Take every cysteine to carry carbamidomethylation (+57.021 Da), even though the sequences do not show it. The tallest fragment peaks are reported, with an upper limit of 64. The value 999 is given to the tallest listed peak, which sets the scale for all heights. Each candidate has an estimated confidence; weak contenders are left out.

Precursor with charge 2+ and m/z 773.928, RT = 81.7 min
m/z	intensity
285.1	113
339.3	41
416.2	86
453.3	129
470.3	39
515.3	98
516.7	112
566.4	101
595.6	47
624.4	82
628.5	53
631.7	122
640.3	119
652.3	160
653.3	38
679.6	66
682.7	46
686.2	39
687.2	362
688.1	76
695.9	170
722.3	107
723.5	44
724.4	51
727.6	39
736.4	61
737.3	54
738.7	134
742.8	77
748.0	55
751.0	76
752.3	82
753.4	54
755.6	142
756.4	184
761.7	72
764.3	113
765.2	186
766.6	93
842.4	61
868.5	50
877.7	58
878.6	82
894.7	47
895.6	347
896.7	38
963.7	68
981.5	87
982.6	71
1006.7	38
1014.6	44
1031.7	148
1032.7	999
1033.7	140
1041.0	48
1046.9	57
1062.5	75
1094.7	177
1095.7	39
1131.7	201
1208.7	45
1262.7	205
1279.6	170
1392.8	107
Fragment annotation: 339.3 y3, 453.3 y4, 566.4 y5, 679.6 y6, 766.6 y7, 895.6 y8, 1032.7 y9, 1131.7 y10, 1262.7 y11, 695.9 y12(2+), 285.1 b3, 416.2 b4, 515.3 b5, 652.3 b6, 868.5 b8, 981.5 b9, 1094.7 b10, 1208.7 b11, 1279.6 b12, 640.3 b12(2+), 1392.8 b13, 877.7 y8-H2O, 1014.6 y9-H2O, 687.2 y12-H2O(2+), 764.3 b7-NH3, 624.4 a6, 765.2 p-H2O(2+), 653.3 b6 13C, 896.7 y8 13C, 1033.7 y9 13C, 1095.7 b10 13C
Shortlist:
1) GVQMVHESLINALK(+8.01) [high]
Calculated mass: 1545.8428 Da; Share of listed intensity explained: 65%; Cleavages seen: 12 of 13; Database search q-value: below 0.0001; Protein match: Protein GrpE (grpE, A6QHC4); Protein's organism: Staphylococcus aureus; Measured neutral mass: 1545.841 Da

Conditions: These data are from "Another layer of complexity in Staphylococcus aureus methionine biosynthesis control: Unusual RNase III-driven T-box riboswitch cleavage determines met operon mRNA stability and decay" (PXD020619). The sample was obtained from Staphylococcus aureus subsp. aureus str. Newman. The peptides result from digestion with trypsin. Frag. method: CID. Fragments were measured at unit resolution, so match them within 0.5 m/z.